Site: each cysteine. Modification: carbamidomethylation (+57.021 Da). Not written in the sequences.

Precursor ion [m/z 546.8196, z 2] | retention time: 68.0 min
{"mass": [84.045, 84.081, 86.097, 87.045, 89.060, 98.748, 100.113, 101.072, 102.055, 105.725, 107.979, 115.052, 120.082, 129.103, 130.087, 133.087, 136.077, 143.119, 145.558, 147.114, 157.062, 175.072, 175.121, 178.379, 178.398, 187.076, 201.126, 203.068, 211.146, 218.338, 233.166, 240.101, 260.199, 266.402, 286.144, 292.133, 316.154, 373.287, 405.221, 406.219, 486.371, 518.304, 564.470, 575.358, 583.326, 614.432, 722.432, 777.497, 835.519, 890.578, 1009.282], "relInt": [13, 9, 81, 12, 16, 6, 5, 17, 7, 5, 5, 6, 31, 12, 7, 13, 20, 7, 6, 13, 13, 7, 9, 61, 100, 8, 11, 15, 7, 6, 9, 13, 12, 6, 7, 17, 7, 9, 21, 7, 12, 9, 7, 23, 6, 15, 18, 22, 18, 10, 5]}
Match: SDLYQIILK
ID confidence: confident, 99%
Calculated mass: 1091.6227 Da
Precursor mass error: +1.8 ppm
Explained intensity: 37%
Taxon: Homo sapiens
Precursor neutral mass: 1091.625 Da
Termini: one end was not made by the enzyme
Peak annotations: {"84.05": "Imm-Q-NH3", "84.08": "Imm-K-NH3", "86.10": "Imm-L/I", "101.07": "Imm-Q", "129.10": "y1-H2O", "130.09": "y1-NH3", "136.08": "Imm-Y", "147.11": "y1", "175.07": "a2", "203.07": "b2", "260.20": "y2", "316.15": "b3", "373.29": "y3", "486.37": "y4", "518.30": "int. LYQI", "614.43": "y5", "777.50": "y6", "890.58": "y7"}

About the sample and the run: The biological material was derived from Homo sapiens. Sample conditions: material: facial skin (microdermabrasion sample). Cleavage enzyme: trypsin. Instrument = Orbitrap Fusion Lumos; fragmentation = HCD.